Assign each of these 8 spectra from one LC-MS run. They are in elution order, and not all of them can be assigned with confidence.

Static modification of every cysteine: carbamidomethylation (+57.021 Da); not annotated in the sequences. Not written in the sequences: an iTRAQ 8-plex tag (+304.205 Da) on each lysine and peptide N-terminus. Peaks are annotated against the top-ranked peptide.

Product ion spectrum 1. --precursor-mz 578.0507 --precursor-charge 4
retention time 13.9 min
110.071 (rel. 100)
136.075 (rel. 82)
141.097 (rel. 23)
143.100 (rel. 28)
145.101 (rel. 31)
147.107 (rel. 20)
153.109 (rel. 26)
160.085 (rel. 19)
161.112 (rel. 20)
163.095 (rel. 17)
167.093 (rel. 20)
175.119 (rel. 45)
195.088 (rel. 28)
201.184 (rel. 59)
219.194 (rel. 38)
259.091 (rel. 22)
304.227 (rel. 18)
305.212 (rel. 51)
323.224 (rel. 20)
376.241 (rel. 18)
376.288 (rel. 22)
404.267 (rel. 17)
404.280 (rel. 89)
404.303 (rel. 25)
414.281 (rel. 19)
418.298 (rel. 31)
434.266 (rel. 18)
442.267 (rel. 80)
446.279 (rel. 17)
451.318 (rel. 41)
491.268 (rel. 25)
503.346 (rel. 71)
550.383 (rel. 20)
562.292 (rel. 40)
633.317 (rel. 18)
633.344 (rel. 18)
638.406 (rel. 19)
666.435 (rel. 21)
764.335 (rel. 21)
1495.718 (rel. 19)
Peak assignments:
- 175.119: y1 +R
- 562.292: y5
- 1495.718: y14
- 404.280: b1 +V
- 503.346: b2 +V
- 376.288: a1
- 110.071: immonium H
- 136.075: immonium Y
- 305.212: intact tag
Shortlist:
* VVYFPQGHSEQVAATTNR as its M+1 isotope [70%]
* something unlisted [30%]
Observed mass: 2308.174 Da (M+1 peak)

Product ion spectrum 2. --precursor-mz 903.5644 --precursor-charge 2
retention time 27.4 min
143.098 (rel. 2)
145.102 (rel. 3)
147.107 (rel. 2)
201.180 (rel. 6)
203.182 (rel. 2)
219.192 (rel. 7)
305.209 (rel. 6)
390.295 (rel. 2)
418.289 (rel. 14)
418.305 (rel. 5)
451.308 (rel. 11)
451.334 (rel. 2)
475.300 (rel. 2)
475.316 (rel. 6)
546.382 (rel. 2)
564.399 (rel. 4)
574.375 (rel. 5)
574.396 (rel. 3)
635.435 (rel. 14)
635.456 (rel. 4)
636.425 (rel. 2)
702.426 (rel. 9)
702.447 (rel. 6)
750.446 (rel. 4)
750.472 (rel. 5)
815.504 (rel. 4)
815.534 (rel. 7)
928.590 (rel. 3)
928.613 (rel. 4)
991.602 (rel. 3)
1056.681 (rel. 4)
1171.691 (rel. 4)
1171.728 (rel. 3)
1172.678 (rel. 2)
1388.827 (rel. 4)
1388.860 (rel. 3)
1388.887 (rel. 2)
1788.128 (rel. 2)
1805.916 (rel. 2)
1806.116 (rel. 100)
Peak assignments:
- 564.399: y2 +LK
- 635.435: y3 +A
- 750.472: y4 +N(deam)
- 991.602: y6 +IQ
- 1388.827: y10
- 418.289: b1 +I
- 475.316: b2 +G
- 574.396: b3 +V
- 702.447: b4 +Q
- 815.534: b5 +I
- 928.613: b6 +I
- 1056.681: b7 +Q
- 1171.691: b8 +N(deam)
- 390.295: a1
- 546.382: a3
- 1806.116: precursor
- 305.209: intact tag
Shortlist:
* IGVQIIQN(deam)ALK [99%]
Chemical formula: C68[13C]14H144N20[15N]2O22 | Error: -5.2 ppm | Observed mass: 1805.114 Da

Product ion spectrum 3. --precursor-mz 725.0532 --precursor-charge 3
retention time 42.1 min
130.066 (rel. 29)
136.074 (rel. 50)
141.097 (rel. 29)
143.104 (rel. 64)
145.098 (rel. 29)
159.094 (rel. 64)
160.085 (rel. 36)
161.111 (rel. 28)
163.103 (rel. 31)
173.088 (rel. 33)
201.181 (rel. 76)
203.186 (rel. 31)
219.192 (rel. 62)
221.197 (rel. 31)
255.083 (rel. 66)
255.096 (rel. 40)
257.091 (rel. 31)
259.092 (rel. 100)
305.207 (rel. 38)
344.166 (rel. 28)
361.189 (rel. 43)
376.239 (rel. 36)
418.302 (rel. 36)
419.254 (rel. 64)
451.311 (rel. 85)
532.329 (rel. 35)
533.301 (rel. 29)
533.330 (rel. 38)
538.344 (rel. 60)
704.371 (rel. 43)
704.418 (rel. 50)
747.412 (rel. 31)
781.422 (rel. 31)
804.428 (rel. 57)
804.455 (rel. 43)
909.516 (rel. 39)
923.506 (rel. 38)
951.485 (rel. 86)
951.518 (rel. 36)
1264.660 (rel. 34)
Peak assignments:
- 451.311: y1 +K
- 538.344: y2 +S
- 909.516: y5 +QGW
- 418.302: b1 +L
- 533.330: b2 +D
- 747.412: b4 +VN(deam)
- 804.428: b5 +G
- 951.518: b6 +F
- 1264.660: b9 +LAE
- 923.506: a6
- 159.094: immonium W
Shortlist:
* LDVN(deam)GFLAEQGWSK [95%]
Chemical formula: C85[13C]14H153N23[15N]2O29 | Error: -13.7 ppm | Observed mass: 2172.138 Da

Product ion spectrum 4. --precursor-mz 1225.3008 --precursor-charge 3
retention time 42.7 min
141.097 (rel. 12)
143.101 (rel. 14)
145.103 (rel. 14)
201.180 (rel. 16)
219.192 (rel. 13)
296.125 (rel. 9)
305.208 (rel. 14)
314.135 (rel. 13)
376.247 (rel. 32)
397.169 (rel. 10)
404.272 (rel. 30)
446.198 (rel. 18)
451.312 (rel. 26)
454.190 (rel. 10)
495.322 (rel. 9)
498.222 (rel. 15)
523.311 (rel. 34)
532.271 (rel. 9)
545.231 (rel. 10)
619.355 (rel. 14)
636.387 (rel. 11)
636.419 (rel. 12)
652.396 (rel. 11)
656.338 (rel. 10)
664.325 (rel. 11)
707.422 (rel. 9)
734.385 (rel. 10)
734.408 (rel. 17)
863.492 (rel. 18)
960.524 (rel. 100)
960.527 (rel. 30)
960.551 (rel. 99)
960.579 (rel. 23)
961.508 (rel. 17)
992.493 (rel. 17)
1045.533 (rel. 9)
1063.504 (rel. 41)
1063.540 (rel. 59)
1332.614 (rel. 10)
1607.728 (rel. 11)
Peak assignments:
- 451.312: y1 +K
- 652.396: y4 +SGG
- 863.492: y6 +PN
- 960.551: y7 +P
- 960.524: y16^2
- 734.408: b4
- 992.493: b7 +GSN
- 1063.540: b8 +A
- 1332.614: b11 +PGD
- 1045.533: b8-H2O
- 296.125: int(PTD-H2O)
- 314.135: int(PTD)
Shortlist:
* VSQN(deam)GSNAPGDGFAFFIAPTDTTIPPNSGGK [80%]
* something unlisted [20%]
Observed mass: 3672.881 Da

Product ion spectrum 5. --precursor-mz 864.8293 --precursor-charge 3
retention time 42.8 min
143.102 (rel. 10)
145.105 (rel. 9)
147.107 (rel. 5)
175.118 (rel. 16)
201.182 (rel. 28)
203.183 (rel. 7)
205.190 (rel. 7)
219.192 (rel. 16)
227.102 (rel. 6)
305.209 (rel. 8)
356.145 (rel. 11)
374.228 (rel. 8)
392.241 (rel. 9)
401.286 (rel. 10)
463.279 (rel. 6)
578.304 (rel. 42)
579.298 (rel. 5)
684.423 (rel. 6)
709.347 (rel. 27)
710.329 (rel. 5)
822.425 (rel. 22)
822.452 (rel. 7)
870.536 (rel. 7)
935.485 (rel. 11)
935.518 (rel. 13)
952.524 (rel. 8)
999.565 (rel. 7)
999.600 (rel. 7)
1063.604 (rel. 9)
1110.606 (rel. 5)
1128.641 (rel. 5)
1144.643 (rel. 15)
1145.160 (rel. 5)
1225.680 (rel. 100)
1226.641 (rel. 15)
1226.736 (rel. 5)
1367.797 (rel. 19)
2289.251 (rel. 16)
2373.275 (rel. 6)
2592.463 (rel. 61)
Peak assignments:
- 175.118: y1 +R
- 401.286: y3 +LI
- 870.536: y7
- 999.600: y8 +E
- 1128.641: y9 +E
- 1225.680: y10 +P
- 392.241: b1 +S
- 463.279: b2 +A
- 578.304: b3 +D
- 709.347: b4 +M
- 822.425: b5 +L
- 935.518: b6 +L
- 1367.797: b7 +K
- 684.423: b7^2
- 1110.606: y9-H2O
- 1144.643: b15-NH3^2
- 227.102: int(PE)
- 356.145: int(PEE)
- 305.209: intact tag
Shortlist:
* SADMLLKPEELNLELIR [99%]
Chemical formula: C101[13C]14H198N28[15N]2O34S | Error: -6.1 ppm | Observed mass: 2591.466 Da

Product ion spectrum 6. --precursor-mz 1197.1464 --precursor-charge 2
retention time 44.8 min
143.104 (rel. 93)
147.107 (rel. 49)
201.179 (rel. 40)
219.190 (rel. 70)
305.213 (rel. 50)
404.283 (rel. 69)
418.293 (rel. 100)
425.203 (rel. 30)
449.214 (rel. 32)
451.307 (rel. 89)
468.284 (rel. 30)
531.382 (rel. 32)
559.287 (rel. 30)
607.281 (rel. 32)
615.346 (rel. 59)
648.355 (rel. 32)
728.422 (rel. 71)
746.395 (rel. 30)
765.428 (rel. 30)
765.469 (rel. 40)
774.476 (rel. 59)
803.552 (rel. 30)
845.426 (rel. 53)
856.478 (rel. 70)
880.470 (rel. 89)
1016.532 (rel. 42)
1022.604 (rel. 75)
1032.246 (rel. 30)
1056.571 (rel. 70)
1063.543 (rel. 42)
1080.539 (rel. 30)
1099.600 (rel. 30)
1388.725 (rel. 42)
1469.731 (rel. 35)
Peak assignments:
- 765.469: y3 +QWK
- 880.470: y4 +D
- 468.284: b1 +Y
- 615.346: b2 +F
- 728.422: b3 +L
- 856.478: b4 +Q
- 1056.571: b6 +AE
- 305.213: intact tag
Shortlist:
* YFLQAEQQLSDQWK as its M+1 isotope [95%]
Chemical formula: C96[13C]14H166N26[15N]2O31 | Observed mass: 2392.278 Da (M+1 peak)

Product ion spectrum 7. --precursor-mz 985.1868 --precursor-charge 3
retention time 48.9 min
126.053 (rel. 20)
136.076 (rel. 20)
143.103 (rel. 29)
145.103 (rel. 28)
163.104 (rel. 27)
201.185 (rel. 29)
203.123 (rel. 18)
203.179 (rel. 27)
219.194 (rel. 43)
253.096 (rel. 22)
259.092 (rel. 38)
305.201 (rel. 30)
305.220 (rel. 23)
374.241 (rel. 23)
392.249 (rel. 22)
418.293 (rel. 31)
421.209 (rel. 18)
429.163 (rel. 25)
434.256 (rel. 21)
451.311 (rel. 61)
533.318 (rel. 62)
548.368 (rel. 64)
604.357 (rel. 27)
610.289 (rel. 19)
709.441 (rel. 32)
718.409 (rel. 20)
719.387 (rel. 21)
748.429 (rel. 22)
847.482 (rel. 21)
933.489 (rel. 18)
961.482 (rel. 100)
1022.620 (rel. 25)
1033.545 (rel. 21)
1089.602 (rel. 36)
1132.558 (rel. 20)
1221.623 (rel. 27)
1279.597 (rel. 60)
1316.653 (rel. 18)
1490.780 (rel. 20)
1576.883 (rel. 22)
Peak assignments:
- 451.311: y1 +K
- 548.368: y2 +P
- 1089.602: y7
- 1033.545: y17^2
- 392.249: b1 +S
Shortlist:
* SPIDNGADGIAFFIAAPDSEIPK [60%]
* something unlisted [40%]
Observed mass: 2952.539 Da

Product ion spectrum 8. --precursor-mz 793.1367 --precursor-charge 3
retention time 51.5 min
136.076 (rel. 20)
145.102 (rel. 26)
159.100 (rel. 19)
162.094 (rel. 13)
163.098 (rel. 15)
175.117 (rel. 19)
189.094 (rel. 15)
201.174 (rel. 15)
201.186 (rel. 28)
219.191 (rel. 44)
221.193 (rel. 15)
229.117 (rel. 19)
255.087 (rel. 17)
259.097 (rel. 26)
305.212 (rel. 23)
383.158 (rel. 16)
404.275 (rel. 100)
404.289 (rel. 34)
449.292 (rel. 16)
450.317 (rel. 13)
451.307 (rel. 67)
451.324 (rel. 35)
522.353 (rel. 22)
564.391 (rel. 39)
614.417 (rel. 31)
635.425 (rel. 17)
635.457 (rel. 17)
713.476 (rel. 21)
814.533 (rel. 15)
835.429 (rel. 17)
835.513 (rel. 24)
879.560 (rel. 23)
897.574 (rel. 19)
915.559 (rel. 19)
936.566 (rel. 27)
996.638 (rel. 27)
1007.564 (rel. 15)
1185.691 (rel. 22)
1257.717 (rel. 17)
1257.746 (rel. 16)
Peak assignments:
- 451.324: y1 +K
- 564.391: y2 +I
- 835.513: y5 +AEA
- 936.566: y6 +T
- 404.275: b1 +V
- 614.417: b3 +PI
- 713.476: b4 +V
- 814.533: b5 +T
- 1257.746: b10
- 897.574: b6-H2O
- 996.638: b7-H2O
- 305.212: intact tag
Shortlist:
* VPIVTTVN(deam)GAIATAEAIK [80%]
* VPIVTTVNGAIATAEAIK as its M+1 isotope [10%]
The extra dalton could be deamidation or an isotope peak.
Observed mass: 2376.388 Da

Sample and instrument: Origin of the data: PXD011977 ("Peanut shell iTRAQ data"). The sample comes from Arachis hypogaea. Sample details: run type: fraction series; material: shell; extract: high-pH reversed-phase peptide fraction; itraq channels: mixed treatment conditions. The peptides come from proteins digested with trypsin. For these measurements the instrument was TripleTOF 5600.